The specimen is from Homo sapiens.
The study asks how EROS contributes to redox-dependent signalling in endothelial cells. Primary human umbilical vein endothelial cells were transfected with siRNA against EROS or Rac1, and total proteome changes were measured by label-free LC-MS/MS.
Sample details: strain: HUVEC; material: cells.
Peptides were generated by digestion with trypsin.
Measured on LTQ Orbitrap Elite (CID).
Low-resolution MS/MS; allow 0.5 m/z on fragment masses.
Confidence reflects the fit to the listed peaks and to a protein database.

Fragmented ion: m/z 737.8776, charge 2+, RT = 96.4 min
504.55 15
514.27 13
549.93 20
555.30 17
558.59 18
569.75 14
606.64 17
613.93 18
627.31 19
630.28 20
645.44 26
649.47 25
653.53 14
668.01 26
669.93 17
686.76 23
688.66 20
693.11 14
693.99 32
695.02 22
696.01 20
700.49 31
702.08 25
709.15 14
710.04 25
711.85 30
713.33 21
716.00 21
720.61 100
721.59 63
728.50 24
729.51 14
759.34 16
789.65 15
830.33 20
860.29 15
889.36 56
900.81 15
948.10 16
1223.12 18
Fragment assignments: b5-H2O = 514.27, b6-H2O = 627.31, y5 = 630.28, b6 = 645.44, y6 = 759.34, y7 = 830.33
Possible sequences:
1. SIPAYLAETLYYA (60%)
2. anything else (40%)